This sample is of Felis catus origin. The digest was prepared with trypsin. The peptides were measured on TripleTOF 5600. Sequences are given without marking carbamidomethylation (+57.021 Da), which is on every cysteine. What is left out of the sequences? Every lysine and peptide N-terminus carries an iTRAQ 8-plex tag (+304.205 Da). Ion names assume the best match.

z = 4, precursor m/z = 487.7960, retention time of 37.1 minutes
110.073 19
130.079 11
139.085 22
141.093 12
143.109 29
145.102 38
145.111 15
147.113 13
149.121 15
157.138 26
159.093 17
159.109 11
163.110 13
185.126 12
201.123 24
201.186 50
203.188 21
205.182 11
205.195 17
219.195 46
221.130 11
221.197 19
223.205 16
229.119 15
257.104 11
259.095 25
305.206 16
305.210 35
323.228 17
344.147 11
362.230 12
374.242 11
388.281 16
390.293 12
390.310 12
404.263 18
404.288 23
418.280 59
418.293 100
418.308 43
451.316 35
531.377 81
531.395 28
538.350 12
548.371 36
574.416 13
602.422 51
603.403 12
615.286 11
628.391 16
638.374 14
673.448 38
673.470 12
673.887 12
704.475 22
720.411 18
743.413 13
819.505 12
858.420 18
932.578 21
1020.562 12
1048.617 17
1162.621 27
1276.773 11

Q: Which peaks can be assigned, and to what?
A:
b_1: 418.293
b_2: 531.377
b_3: 602.422
b_4: 673.448
y_2: 548.371
tag ion: 305.210
y_1: 451.316
y_7: 1162.621
y_3: 704.475
y_5: 932.578
y_8^2+: 638.374
a_3: 574.416
y_4: 819.505
y_9^2+: 673.887
int. IDD: 344.147

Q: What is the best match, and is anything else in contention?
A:
* LLAAIDDIDRPK (almost certain)

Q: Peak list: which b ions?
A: b1, b2, b3 and b4.

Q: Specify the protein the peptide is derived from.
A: VPS50 subunit of EARP/GARPII complex (VPS50, A0ABI7WMN8), residues 973 to 984.